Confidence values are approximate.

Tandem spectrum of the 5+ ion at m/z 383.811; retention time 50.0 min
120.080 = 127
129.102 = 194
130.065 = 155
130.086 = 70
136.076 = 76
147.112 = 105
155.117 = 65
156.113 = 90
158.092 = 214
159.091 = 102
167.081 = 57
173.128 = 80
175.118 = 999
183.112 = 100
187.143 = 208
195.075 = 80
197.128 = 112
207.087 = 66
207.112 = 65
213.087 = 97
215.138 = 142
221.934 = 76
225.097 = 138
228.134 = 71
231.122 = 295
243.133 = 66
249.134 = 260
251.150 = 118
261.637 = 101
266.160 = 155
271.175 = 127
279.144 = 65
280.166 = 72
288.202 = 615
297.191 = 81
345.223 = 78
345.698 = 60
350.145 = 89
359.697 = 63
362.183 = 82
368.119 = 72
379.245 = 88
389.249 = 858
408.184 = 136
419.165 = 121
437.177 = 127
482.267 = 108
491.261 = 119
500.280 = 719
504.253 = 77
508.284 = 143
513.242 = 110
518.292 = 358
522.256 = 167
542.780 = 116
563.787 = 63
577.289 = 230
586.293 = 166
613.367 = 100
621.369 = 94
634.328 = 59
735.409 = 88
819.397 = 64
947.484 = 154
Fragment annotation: 175.118: y(1) +R; 288.202: y(2) +L; 389.249: y(3) +T; 518.292: y(4) +E; 266.160: b(2) +KH; 379.245: b(3) +L; 508.284: b(4) +E; 621.369: b(5) +I; 735.409: b(6) +N; 947.484: b(8) +PD; 542.780: b(9)++ +H; 362.183: b(9)+++; 586.293: b(10)++ +S; 158.092: y(1)-NH3; 271.175: y(2)-NH3; 500.280: y(4)-H2O; 613.367: y(5)-H2O; 249.134: b(2)-NH3; 491.261: b(4)-NH3; 359.697: b(6)-NH3++; 577.289: b(10)-H2O++; 634.328: b(11)-NH3++; 187.143: int. TL-CO; 197.128: int. TL-H2O; 207.087: int. HS-H2O; 213.087: int. PD; 215.138: int. TL; 225.097: int. HS; 228.134: int. IN; 243.133: int. LE; 251.150: int. HL; 350.145: int. PDH; 437.177: int. PDHS
Possible identities:
* KHLEINPDHSIIETLR [firm]
Modified residues: none
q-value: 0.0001
Protein match: Heat shock protein HSP 90-alpha (Hsp90aa1, P07901)
Position in protein: 633-648
Organism: Mus musculus
Observed mass: 1914.019 Da
Residues the ladder does not order: K1-H2, P7-D8

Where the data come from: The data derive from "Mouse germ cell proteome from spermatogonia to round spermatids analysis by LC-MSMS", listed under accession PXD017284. The sample was prepared from Mus musculus. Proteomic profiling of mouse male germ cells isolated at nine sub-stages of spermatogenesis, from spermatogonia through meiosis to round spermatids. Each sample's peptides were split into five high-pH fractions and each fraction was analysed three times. Experimental condition: material: male germ cells; fraction: fraction 2. The digest was prepared with trypsin. The spectra come from Q Exactive HF, and fragmentation was by HCD.